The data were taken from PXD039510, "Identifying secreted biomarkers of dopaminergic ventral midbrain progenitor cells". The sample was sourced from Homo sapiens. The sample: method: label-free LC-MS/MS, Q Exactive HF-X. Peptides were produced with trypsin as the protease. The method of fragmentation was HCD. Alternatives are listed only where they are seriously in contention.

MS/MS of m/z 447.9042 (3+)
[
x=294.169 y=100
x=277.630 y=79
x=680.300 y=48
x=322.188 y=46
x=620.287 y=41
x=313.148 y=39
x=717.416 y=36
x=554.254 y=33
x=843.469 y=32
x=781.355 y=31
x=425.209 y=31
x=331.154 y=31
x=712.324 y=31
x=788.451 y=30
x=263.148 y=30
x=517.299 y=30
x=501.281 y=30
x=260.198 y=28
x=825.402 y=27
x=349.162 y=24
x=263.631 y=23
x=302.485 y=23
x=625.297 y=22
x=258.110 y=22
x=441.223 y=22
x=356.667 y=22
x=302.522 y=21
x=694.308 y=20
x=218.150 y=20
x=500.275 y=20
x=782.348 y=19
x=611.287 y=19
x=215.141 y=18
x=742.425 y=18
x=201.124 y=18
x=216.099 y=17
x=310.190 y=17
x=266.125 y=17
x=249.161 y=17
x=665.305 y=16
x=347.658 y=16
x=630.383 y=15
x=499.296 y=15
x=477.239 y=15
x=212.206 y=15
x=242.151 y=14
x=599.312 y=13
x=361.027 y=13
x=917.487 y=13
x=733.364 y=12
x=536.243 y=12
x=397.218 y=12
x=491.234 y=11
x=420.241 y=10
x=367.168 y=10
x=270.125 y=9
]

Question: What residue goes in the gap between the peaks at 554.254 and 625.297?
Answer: That is a gap of 71.043, so it matches alanine (A) (residue mass 71.037).

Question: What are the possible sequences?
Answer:
#1 RHMEASLQELK	0.99

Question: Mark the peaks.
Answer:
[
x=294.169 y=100 b2
x=277.630 y=79 b4++
x=680.300 y=48 ?
x=322.188 y=46 ?
x=620.287 y=41 ?
x=313.148 y=39 b5++
x=717.416 y=36 y6
x=554.254 y=33 b4
x=843.469 y=32 ?
x=781.355 y=31 ?
x=425.209 y=31 b3
x=331.154 y=31 ?
x=712.324 y=31 b6
x=788.451 y=30 y7
x=263.148 y=30 ?
x=517.299 y=30 y4
x=501.281 y=30 ?
x=260.198 y=28 y2
x=825.402 y=27 b7
x=349.162 y=24 ?
x=263.631 y=23 ?
x=302.485 y=23 ?
x=625.297 y=22 b5
x=258.110 y=22 QE internal
x=441.223 y=22 ?
x=356.667 y=22 b6++
x=302.522 y=21 ?
x=694.308 y=20 b6-H2O
x=218.150 y=20 ?
x=500.275 y=20 y4-NH3
x=782.348 y=19 ?
x=611.287 y=19 ?
x=215.141 y=18 ?
x=742.425 y=18 ?
x=201.124 y=18 SL internal
x=216.099 y=17 ?
x=310.190 y=17 ?
x=266.125 y=17 ?
x=249.161 y=17 ?
x=665.305 y=16 ?
x=347.658 y=16 b6-H2O++
x=630.383 y=15 y5
x=499.296 y=15 y4-H2O
x=477.239 y=15 b8++
x=212.206 y=15 ?
x=242.151 y=14 LQ internal
x=599.312 y=13 ?
x=361.027 y=13 ?
x=917.487 y=13 y8
x=733.364 y=12 ?
x=536.243 y=12 b4-H2O
x=397.218 y=12 a3
x=491.234 y=11 ?
x=420.241 y=10 ?
x=367.168 y=10 ?
x=270.125 y=9 ?
]

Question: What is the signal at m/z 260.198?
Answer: m/z 260.198 is y2: the last 2 residues (LK), charge 1+.